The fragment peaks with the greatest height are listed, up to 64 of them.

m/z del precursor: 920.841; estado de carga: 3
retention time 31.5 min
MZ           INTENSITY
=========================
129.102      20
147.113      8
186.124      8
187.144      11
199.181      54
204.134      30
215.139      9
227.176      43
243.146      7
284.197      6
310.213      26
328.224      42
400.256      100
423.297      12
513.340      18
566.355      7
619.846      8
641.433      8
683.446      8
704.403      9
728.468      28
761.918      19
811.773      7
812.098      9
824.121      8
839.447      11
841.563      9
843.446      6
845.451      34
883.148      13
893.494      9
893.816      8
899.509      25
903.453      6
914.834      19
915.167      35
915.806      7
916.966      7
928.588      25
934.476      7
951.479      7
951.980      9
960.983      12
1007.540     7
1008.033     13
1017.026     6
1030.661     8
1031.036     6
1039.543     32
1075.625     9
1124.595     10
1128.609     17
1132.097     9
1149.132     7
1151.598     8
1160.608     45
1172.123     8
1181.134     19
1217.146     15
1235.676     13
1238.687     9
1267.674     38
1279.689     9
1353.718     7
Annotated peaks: 400.256 [y4] | 199.181 [a2] | 1160.608 [y21²⁺] | 227.176 [b2] | 328.224 [b3] | 1267.674 [y23²⁺] | 915.167 [precursor-NH3³⁺] | 845.451 [y23³⁺] | 1039.543 [y18²⁺] | 204.134 [y2] | 728.468 [y7] | 310.213 [b3-H2O] | 899.509 [precursor-CH4SO³⁺] | 928.588 [y9] | 129.102 [y1-H2O] | 1181.134 [b21²⁺] | 761.918 [b14²⁺] | 914.834 [precursor-H2O³⁺] | 513.340 [y5] | 1128.609 [y21-CH4SO²⁺] | 1217.146 [y22²⁺] | 1235.676 [y23-CH4SO²⁺] | 1008.033 [b18-H2O²⁺] | 883.148 [y24³⁺] | 423.297 [b4-H2O] | 187.144 [internal LT-CO] | 1124.595 [b20²⁺] | 951.980 [b17-NH3²⁺] | 215.139 [internal LT] | 1075.625 [y10] | 841.563 [y8] | 1132.097 [y20²⁺] | 1238.687 [y11] | 704.403 [b13²⁺] | 619.846 [y11²⁺] | 147.113 [y1] | 641.433 [y6] | 186.124 [y2-H2O] | 683.446 [b7] | 1172.123 [b21-H2O²⁺] | 1151.598 [y21-H2O²⁺] | 916.966 [b16²⁺] | 566.355 [b11²⁺] | 1353.718 [y12] | 951.479 [b17-H2O²⁺] | 934.476 [y16²⁺] | 1007.540 [y18-CH4SO²⁺] | 811.773 [y22³⁺] | 243.146 [internal GGK] | 1017.026 [b18²⁺] | 1031.036 [y18-NH3²⁺] | 843.446 [b15²⁺]
Assignment: ILTLGGKPLHTFEDYM(+15.99)SISKLPVGK
Conf.: very high, 99%
Elemental formula: C127H206N30O36S | Backbone bonds with an ion: 19 of 24 | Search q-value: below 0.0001 | From protein: Ferritin Dps family protein (Celly_2509, F0RI45) | Observed mass: 2759.501 Da | Order not shown by the fragments: G6-K7, P8-L9, H10-T11, F12-E13, P22-V23

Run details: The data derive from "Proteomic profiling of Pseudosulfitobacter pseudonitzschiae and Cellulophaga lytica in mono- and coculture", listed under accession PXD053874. The study's record names Cellulophaga lytica and Pseudosulfitobacter pseudonitzschiae. Recorded for this sample: material: cells from agar colonies; medium: RMAR agar (1.2% agar). Proteolytic enzyme: trypsin. Measured on Orbitrap Exploris 480 (HCD).